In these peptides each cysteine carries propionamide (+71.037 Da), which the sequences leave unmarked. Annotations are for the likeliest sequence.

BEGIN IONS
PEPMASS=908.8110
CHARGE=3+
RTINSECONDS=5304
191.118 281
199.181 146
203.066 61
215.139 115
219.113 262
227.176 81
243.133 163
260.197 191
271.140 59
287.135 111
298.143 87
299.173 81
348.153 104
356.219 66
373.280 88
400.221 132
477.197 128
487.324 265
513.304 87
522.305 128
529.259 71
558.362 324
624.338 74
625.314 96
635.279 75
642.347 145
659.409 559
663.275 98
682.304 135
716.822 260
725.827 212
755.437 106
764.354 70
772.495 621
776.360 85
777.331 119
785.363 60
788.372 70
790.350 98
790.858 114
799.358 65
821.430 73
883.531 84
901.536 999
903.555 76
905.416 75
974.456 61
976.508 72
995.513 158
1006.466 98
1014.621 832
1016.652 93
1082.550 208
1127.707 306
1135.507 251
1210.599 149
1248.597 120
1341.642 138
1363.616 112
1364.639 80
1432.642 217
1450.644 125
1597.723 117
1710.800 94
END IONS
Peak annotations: y2 +LK at 260.197, y3 +I at 373.280, y4 +N at 487.324, y5 +A at 558.362, y6 +T at 659.409, y7 +I at 772.495, y8 +E at 901.536, y9 +I at 1014.621, y10 +L at 1127.707, b2 +AF at 219.113, b3 +E at 348.153, b4 +E at 477.197, b5 +W at 663.275, b6 +N at 777.331, b7 +K at 905.416, b8 +T at 1006.466, b9 +E at 1135.507, b10 +L at 1248.597, b11 +D at 1363.616, b11^2+ at 682.304, b12 +S at 1450.644, b12^2+ at 725.827, b13 +F at 1597.723, b13^2+ at 799.358, b14 +L at 1710.800, y8-H2O at 883.531, b12-H2O at 1432.642, b12-H2O^2+ at 716.822, b13-H2O^2+ at 790.350, b13-NH3^2+ at 790.858, a2 at 191.118, a5 at 635.279, int(LI-CO) at 199.181, int(DS) at 203.066, int(IT) at 215.139, int(LI) at 227.176, int(EL) at 243.133, int(TAN) at 287.135, int(ANI) at 299.173, int(LIE) at 356.219, int(ITAN) at 400.221
ID: AFEEWNKTELDSFLIEITANILK
Conf.: 99%
Close rivals: none
Modifications: none; Formula: C126H194N28O39; Mass error: +2.0 ppm; Intensity explained: 79%; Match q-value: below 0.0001; Precursor neutral mass: 2723.411 Da
Apparently also in the isolation window: VSPETVDSVVVGNVMQSSSDAIYLAR, charge 3, m/z 908.46; its peaks: y4 at 522.305, y9 at 995.513, y10 at 1082.550, y12 at 1341.642

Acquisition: The biological material was derived from Bos taurus. Sample details: strain: German Holstein; material: kidney cortex and medulla; medium: total mixed ration, 15% crude protein. The digest was prepared with trypsin. Instrument of acquisition: Q Exactive HF.